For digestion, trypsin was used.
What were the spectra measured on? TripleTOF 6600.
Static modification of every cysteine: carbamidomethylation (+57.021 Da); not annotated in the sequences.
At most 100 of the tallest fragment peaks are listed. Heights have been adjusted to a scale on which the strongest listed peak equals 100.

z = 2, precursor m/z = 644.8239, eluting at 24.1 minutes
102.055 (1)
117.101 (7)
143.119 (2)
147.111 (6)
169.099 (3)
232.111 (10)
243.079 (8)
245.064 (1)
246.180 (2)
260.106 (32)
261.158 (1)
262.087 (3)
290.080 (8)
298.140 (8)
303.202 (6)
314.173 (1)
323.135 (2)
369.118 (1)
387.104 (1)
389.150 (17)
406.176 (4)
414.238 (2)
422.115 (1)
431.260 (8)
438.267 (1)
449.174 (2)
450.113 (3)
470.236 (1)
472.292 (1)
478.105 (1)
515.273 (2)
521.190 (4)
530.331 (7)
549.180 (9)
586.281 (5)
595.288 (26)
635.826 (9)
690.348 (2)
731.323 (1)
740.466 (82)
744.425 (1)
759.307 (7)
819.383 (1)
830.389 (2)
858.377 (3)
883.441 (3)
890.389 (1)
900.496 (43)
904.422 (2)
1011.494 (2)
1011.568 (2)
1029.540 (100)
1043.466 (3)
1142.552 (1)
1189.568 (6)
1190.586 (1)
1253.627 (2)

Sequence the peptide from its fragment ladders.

In neutral form, the 2+ precursor at m/z 644.8239 has a mass of 1287.633 Da.

Reading the y ions from the C-terminus, with water plus a proton (19.018) as the start:
y1 147.111: +128.093 = K
y2 246.180: +99.069 = V
y3 303.202: +57.022 = G
y4 431.260: +128.058 = Q
y5 530.331: +99.071 = V
y7 740.466: +210.135 = possibly L/I + P
y8 900.496: +160.030 = C(+57.02)
y9 1029.540: +129.044 = E
y10 1189.568: +160.028 = C(+57.02)
Delta mass, final y ion to intact peptide (MH+): 99.07 = V

b ladder, read from the N-terminal end, beginning with a proton (1.007):
b2 260.106: +259.099 = possibly C(+57.02) + V, or M + Q
b3 389.150: +129.044 = E
b4 549.180: +160.030 = C(+57.02)
b? 858.377: +309.197 = an unresolved gap
b? 1043.466: +185.089 = possibly A + N, or G + Q
Gap between the last b ion and the whole peptide (MH+, less water): 227.16 = possibly K + V

Putting the steps together: VCEC[gap 210.135]VQGVK. This is not a full sequence.

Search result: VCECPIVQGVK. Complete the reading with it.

Gap 210.135 -> PI (210.137)
Total: 1287.632 Da calculated, 1287.633 Da from the precursor.

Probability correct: 0.99
Marked peaks: 147.111 = y1 +K, 246.180 = y2 +V, 303.202 = y3 +G, 431.260 = y4 +Q, 530.331 = y5 +V, 740.466 = y7 +PI, 900.496 = y8 +C, 1029.540 = y9 +E, 515.273 = y9++, 1189.568 = y10 +C, 595.288 = y10++, 260.106 = b2 +VC, 389.150 = b3 +E, 549.180 = b4 +C, 858.377 = b7 +PIV, 1043.466 = b9 +QG, 414.238 = y4-NH3, 586.281 = y10-H2O++, 232.111 = a2, 830.389 = a7, 262.087 = CE-CO internal, 290.080 = CE internal, 438.267 = PIVQ internal, 450.113 = CEC internal, 102.055 = immonium E